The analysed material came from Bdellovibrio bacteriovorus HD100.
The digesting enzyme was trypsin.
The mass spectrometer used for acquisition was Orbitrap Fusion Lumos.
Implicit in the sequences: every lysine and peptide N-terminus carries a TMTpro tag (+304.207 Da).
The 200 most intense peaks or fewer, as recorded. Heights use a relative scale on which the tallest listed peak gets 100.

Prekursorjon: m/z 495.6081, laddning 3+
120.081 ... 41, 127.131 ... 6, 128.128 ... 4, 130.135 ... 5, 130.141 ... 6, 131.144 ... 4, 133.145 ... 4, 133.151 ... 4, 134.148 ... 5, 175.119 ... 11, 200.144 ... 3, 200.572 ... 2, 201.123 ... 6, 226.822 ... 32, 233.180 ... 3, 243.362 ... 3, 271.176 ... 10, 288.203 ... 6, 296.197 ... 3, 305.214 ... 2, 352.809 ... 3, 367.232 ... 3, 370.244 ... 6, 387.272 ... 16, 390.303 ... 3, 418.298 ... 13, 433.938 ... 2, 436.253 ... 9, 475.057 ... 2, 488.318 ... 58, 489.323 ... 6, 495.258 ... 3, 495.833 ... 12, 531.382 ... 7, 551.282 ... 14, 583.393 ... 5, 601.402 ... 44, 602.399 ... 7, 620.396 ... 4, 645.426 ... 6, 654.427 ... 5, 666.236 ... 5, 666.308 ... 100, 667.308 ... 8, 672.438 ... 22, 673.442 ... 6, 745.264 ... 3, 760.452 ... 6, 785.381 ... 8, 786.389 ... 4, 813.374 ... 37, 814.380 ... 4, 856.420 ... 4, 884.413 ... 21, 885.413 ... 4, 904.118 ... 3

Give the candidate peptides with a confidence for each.
  MDDFALTVLR - high, 99%

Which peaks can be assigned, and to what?
175.119 -> y1 | 288.203 -> y2 | 387.272 -> y3 | 488.318 -> y4 | 601.402 -> y5 | 672.438 -> y6 | 436.253 -> b1 | 551.282 -> b2 | 666.308 -> b3 | 813.374 -> b4 | 884.413 -> b5 | 271.176 -> y2-NH3 | 370.244 -> y3-NH3 | 583.393 -> y5-H2O | 654.427 -> y6-H2O | 785.381 -> a4 | 856.420 -> a5 | 201.123 -> internal TV | 120.081 -> imm F | 305.214 -> tag ion | 127.131 -> reporter ion | 128.128 -> reporter ion | 130.135 -> reporter ion | 130.141 -> reporter ion | 131.144 -> reporter ion | 133.145 -> reporter ion | 133.151 -> reporter ion | 134.148 -> reporter ion | 489.323 -> y4 iso1 | 667.308 -> b3 iso1 | 673.442 -> y6 iso1 | 786.389 -> a4 iso1 | 814.380 -> b4 iso1 | 885.413 -> b5 iso1

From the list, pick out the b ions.
b1, b2, b3, b4 and b5.